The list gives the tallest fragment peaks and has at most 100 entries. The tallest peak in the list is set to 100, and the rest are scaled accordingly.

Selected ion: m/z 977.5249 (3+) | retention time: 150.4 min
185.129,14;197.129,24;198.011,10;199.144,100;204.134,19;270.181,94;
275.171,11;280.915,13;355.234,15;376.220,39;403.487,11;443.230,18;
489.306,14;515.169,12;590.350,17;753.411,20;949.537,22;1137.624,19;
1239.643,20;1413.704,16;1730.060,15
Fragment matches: y2 = 204.13, y3 = 275.17, y4 = 376.22, y5 = 489.31, y6 = 590.35, y7 = 753.41, y9 = 949.54, b2 = 199.14, b3 = 270.18, b11 = 1137.62, AI internal = 185.13, PV internal = 197.13, VAIA internal = 355.23
ID: VVAIAGQVNERPVSEIMTSPVYTITAGK 90%
Monoisotopic mass: 2929.5583 Da
Share of listed intensity explained: 78%
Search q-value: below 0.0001
Precursor neutral mass: 2929.553 Da
Residues whose order the peaks leave open: I4-R11, P12-S19, P20-V21, G27-K28

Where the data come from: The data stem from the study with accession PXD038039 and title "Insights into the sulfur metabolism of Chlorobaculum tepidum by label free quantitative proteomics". The analysed material came from Chlorobaculum tepidum TLS. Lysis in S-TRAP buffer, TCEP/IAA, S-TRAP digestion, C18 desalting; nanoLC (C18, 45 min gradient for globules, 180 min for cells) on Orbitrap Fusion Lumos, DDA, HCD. Sample details: material: whole cell lysate; time: 40 hours post incubation. The digestion used trypsin. Fragmented by HCD.